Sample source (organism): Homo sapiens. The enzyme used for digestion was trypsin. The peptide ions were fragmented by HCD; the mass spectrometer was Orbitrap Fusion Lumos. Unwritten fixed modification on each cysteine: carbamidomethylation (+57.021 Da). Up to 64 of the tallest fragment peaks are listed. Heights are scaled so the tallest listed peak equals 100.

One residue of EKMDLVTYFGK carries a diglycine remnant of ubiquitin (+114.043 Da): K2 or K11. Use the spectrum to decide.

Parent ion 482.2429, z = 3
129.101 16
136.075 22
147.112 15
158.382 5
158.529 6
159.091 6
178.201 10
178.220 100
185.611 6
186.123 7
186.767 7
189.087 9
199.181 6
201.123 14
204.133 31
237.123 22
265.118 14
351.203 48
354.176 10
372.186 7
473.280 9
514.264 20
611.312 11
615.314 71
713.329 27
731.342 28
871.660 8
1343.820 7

The ion evidence from y2 at 204.133, y3 at 351.203 and y5 at 615.314 matches a modified K2 and not a modification on K11. Site assignment: K2 (EK(+114.04)MDLVTYFGK).

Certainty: 0.99
Explained peaks:
129.101,y1-H2O
136.075,imm. Y
147.112,y1
186.123,y2-H2O
201.123,internal-VT
204.133,y2
237.123,internal-TY-CO
265.118,internal-TY
351.203,y3
354.176,b2-H2O
372.186,b2
514.264,y4
615.314,y5
713.329,b5-H2O
731.342,b5